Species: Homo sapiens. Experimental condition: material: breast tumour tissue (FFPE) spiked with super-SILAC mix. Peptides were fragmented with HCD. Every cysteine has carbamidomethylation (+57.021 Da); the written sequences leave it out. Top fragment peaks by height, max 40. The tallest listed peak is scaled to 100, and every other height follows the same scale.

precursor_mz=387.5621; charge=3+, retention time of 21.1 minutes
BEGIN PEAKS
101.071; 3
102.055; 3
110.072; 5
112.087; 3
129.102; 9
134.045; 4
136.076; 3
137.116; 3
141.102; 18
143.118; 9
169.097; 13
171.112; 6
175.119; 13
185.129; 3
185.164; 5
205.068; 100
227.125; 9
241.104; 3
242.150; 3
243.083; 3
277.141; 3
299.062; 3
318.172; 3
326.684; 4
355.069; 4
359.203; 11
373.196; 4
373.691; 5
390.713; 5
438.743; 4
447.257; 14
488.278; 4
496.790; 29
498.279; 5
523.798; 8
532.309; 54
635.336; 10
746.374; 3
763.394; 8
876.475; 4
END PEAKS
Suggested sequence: PAVIQHRPSR
ID confidence: near certain
Runners-up: none found
Molecular formula: C50H85N19O13 | Matched intensity: 58% | Cleavages seen: 7 of 9 | Residues the ladder does not order: H6-R7, P8-S9
Peak assignments: {"y9^2+": 532.309, "y8^2+": 496.790, "a2": 141.102, "y7^2+": 447.257, "b2": 169.097, "y1": 175.119, "y3": 359.203, "y5-NH3": 635.336, "internal AV-CO": 143.118, "y9-NH3^2+": 523.798, "y6-NH3": 763.394, "internal AV": 171.112, "y6^2+": 390.713, "immonium H": 110.072, "y4-NH3": 498.279, "y5^2+": 326.684, "y8-NH3^2+": 488.278, "y7-NH3": 876.475, "y7-NH3^2+": 438.743, "internal IQ": 242.150, "y5-NH3^2+": 318.172, "immonium Q": 101.071, "immonium R-NH3": 112.087}